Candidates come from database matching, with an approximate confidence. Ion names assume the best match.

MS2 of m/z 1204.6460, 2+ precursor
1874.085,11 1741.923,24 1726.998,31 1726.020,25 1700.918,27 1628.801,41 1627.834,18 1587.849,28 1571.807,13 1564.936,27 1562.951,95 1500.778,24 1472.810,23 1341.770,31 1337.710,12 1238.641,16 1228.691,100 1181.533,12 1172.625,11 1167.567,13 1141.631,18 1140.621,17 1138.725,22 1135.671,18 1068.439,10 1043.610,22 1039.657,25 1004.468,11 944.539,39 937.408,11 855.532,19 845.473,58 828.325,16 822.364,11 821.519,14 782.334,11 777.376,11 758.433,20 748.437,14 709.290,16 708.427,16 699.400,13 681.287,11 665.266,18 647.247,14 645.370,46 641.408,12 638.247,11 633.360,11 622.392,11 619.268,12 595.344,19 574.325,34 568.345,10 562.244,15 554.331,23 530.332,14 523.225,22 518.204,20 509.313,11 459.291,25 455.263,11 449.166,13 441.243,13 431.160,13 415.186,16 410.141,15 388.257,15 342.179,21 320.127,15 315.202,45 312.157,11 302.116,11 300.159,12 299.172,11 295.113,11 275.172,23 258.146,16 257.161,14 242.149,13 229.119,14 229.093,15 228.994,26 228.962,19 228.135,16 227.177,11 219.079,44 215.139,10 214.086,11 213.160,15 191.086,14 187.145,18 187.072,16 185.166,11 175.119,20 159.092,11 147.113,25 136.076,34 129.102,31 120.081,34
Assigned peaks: 147.113 y1 +K; 315.202 y3 +PA; 641.408 y7; 855.532 y9 +LT; 1039.657 y11 +AI; 1138.725 y12 +V; 1562.951 y16; 1726.020 y17 +Y; 219.079 b2 +M[+15.9949]A; 320.127 b3 +T; 449.166 b4 +E; 129.102 y1-H2O; 302.116 b3-H2O; 431.160 b4-H2O; 619.268 b6-CH4SO; 665.266 b6-H2O; 782.334 b7-CH4SO; 828.325 b7-H2O; 191.086 a2; 312.157 int. PDV; 595.344 int. PDVIVA; 120.081 Imm-F; 136.076 Imm-Y
Best match: M[+15.9949]ATESFYPDVIVAILTGGVIPAK, very high
Formula: C111H178N24O33S | Monoisotopic mass: 2407.2709 Da | Precursor mass error: +2.7 ppm | Intensity explained: 28% | Bond coverage: 11 of 22 | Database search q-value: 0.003 | Observed mass: 2407.277 Da

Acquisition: Recorded for this sample: organism: Metallosphaera javensis and Candidatus Micrarchaeota ARM-1; material: whole cells; treatment: co-culture with symbiont ARM-1. Protein digestion was performed with trypsin. Acquisition details: instrument Orbitrap Exploris 480, fragmentation HCD.